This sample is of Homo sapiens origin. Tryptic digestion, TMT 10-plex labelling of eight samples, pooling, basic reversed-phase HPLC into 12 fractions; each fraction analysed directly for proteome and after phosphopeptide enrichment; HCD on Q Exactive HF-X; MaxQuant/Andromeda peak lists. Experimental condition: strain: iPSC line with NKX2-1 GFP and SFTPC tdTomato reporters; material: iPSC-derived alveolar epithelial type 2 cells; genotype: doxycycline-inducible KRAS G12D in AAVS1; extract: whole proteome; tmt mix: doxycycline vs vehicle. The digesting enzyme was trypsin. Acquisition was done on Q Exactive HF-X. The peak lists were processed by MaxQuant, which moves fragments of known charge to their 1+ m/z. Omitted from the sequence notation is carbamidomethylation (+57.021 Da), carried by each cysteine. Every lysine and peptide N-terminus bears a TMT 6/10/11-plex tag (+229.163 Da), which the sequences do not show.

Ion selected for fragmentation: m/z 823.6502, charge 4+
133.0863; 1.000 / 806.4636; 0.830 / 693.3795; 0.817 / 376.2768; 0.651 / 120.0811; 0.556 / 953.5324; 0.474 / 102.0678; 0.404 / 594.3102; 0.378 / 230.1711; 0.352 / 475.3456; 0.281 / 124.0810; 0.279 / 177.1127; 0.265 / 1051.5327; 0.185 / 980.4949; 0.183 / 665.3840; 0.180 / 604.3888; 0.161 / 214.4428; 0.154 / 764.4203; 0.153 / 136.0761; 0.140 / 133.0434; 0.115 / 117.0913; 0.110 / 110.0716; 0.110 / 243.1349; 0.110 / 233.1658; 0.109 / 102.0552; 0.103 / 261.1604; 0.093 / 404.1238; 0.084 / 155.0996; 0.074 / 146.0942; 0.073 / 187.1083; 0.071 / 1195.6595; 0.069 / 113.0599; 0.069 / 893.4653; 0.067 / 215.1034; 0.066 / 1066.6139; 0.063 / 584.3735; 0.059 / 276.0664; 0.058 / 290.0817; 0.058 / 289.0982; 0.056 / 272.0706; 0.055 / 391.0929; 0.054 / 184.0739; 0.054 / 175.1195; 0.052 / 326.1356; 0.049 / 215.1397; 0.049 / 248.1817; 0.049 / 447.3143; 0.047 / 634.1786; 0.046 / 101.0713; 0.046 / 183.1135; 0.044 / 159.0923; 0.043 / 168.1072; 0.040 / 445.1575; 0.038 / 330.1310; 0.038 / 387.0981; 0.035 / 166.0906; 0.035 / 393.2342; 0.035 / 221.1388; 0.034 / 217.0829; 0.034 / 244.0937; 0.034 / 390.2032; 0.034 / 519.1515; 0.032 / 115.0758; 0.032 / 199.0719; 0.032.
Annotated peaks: 376.2768 [y_1]; 475.3456 [y_2]; 604.3888 [y_3]; 764.4203 [y_4]; 893.4653 [y_5]; 980.4949 [y_6]; 1051.5327 [y_7]; 393.2342 [b_1]; 594.3102 [b_3]; 693.3795 [b_4]; 806.4636 [b_5]; 953.5324 [b_6]; 1066.6139 [b_7]; 1195.6595 [b_8]; 665.3840 [a_4]; 187.1083 [int VD-CO]; 199.0719 [int SE-H2O]; 215.1034 [int VD]; 215.1397 [int LE-CO]; 217.0829 [int SE]; 233.1658 [int IF-CO]; 243.1349 [int LE]; 244.0937 [int QD]; 261.1604 [int IF]; 272.0706 [int EC-H2O]; 276.0664 [int DC]; 289.0982 [int CQ]; 290.0817 [int EC]; 330.1310 [int DVD]; 390.2032 [int FLE]; 391.0929 [int DDC]; 404.1238 [int DCQ]; 445.1575 [int DVDD]; 519.1515 [int DDCQ]; 101.0713 [Q immonium]; 102.0552 [E immonium]; 120.0811 [F immonium]; 133.0434 [C(cam) immonium]; 136.0761 [Y immonium]; 230.1711 [tag ion]
Putative peptide: YSNVIFLEVDVDDCQDVASECEVK
Match confidence: 0.99
Chemical formula: C136[13C]8H225N31[15N]2O50S2
Monoisotopic mass: 3290.5729 Da
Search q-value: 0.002
Precursor neutral mass: 3290.572 Da